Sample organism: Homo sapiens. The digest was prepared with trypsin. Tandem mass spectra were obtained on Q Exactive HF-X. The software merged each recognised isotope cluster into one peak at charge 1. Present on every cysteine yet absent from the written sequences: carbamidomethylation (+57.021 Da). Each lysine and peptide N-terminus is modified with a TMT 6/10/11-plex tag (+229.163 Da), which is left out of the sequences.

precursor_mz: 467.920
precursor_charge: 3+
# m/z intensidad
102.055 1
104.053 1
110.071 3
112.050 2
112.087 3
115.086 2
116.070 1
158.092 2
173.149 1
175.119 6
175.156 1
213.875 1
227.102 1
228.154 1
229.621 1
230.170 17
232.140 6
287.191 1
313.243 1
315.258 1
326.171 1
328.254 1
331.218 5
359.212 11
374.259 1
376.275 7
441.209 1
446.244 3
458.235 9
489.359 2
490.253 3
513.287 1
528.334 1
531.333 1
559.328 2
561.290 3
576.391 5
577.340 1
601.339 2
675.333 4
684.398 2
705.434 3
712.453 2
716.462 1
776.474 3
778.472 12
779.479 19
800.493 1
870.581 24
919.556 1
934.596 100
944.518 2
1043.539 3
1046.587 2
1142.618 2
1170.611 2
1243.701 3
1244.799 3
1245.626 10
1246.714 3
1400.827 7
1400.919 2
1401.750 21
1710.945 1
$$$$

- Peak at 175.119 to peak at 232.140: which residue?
  It works out to 57.021, which fits glycine (G) (residue mass 57.021).

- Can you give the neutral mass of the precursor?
  The neutral mass is 1400.738 Da, from (m/z − 1.00728) × 3.

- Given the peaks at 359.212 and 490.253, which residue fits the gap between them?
  With a residue mass of 131.040, methionine (M) matches the gap of 131.041.

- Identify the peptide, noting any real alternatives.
  EMANLRPEGR, probability 99%

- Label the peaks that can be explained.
  102.06 [Imm-E], 104.05 [Imm-M], 112.09 [Imm-R-NH3], 158.09 [y1-NH3], 175.12 [y1], 229.62 [y4 2+], 230.17 [intact tag], 232.14 [y2], 331.22 [a1], 359.21 [b1], 441.21 [y4-NH3], 458.24 [y4], 490.25 [b2], 561.29 [b3], 675.33 [b4], 944.52 [b6], 1043.54 [y9], 1142.62 [a8], 1170.61 [b8], 1401.75 [precursor]

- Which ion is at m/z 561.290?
  m/z 561.290 is assigned as b3, that is, the first 3 residues (EMA), charge 1+.

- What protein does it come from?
  Rab3 GTPase-activating protein catalytic subunit (RAB3GAP1, Q15042), residues 610 to 619.

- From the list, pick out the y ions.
  y1, y2, y4 and y9.

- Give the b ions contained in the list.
  b1, b2, b3, b4, b6 and b8.